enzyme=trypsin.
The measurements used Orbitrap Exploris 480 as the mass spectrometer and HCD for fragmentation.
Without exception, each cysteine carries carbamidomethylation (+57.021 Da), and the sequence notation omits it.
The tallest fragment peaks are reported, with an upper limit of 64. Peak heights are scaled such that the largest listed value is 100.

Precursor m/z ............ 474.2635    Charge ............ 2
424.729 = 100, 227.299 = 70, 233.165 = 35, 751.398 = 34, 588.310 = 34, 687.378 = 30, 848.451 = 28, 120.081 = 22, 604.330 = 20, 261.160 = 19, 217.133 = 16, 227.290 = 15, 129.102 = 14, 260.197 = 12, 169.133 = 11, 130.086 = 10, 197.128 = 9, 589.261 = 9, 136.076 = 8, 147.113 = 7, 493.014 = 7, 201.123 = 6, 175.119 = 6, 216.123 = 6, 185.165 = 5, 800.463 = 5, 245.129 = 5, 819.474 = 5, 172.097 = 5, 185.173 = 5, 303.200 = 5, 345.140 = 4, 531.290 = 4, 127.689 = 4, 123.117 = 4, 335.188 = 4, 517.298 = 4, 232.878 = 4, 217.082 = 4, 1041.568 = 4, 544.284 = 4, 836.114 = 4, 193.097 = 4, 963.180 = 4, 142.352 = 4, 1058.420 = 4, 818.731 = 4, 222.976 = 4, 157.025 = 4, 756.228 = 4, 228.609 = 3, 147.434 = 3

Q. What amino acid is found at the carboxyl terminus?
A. K, that is, lysine.

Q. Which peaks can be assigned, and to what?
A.
Imm-F 120.081
y1-H2O 129.102
y1-NH3 130.086
y1 147.113
a2 169.133
b2 197.128
int PF-CO 217.133
int PF 245.129
y2 260.197
int SQE 345.140
y7++ 424.729
y4 517.298
int PFSQE 589.261
y5 604.330
y6 751.398
y7 848.451

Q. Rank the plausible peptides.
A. {"VPFSQEIK": "confident, 99%"}

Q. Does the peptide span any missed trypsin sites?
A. Zero missed sites.

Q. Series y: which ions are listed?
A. y1, y2, y4, y5, y6 and y7.

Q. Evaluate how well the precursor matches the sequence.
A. Since the calculated m/z is 474.2635, the error works out to +0.1 ppm.

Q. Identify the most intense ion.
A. m/z 424.729 is due to y7++, that is, the last 7 residues (PFSQEIK), charge 2+.